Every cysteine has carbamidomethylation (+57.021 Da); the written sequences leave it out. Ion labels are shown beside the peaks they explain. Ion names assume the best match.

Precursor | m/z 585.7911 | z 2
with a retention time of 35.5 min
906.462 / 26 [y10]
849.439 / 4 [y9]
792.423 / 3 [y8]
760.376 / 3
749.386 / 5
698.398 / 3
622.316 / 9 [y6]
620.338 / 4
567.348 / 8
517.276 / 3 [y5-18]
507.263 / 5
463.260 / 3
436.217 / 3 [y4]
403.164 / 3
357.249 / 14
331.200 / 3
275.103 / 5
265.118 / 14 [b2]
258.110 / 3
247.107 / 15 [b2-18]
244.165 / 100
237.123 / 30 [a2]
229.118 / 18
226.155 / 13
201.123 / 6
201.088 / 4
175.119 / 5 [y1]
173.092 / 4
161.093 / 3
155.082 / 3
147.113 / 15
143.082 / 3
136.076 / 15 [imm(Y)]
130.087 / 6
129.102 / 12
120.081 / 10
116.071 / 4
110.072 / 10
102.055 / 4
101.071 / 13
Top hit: TYGGGLSVSSSR (very strong, 99%)
Modified residues: none
Molecular formula: C48H79N15O19
Theoretical neutral mass: 1169.5677 Da
Error: -0.0 ppm
Intensity explained: 31%
Protein match: Keratin, type I cytoskeletal 14 (KRT14, P02533)
Peptide ends: one end was not made by the enzyme
Order not shown by the fragments: T1-Y2, G5-L6, S7-V8

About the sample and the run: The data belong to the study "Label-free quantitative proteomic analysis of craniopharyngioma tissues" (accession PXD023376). The sample comes from Homo sapiens. Sample details: material: tumor tissue; clinical group: adamantinomatous craniopharyngioma. The proteins had been digested by trypsin. For these measurements the instrument was Q Exactive Plus and fragmentation was done by HCD.